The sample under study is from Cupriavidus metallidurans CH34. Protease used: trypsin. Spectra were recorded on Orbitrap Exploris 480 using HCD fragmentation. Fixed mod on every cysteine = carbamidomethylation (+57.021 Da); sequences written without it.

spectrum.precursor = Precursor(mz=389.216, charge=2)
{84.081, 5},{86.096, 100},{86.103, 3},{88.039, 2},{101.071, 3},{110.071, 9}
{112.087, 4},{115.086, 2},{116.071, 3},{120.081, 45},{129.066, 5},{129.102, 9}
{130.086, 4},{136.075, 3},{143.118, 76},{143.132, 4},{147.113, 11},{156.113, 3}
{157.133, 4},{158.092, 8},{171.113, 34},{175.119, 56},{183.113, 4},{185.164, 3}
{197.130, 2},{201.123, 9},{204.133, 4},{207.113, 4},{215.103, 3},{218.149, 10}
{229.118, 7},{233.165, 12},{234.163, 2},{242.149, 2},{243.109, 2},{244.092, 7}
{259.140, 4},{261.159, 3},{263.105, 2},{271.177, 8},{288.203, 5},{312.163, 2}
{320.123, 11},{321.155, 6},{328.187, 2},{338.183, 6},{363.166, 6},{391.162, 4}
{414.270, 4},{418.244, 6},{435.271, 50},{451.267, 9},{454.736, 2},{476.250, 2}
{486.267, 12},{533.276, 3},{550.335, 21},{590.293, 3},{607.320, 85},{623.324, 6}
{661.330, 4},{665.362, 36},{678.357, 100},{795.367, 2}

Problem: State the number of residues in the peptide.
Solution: It has 7 residues.

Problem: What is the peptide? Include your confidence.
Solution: VAGDFLR, 95%

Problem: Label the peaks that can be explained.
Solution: imm. L/I at 86.096, imm. D at 88.039, int. AG-CO at 101.071, imm. R-NH3 at 112.087, imm. F at 120.081, int. AG at 129.066, a2 at 143.118, y1-NH3 at 158.092, b2 at 171.113, y1 at 175.119, int. FL-CO at 233.165, int. AGD at 244.092, int. FL at 261.159, int. DF at 263.105, y2-NH3 at 271.177, y2 at 288.203, int. GDF at 320.123, int. AGDF at 391.162, y3-NH3 at 418.244, y3 at 435.271, y4-NH3 at 533.276, y5-NH3 at 590.293, y5 at 607.320, y6-NH3 at 661.330, y6 at 678.357

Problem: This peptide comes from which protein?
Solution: Substrate-binding region of ABC-type glycine betaine transport system: QATfamily (Rmet_0800, Q1LQ90), residues 305 to 311.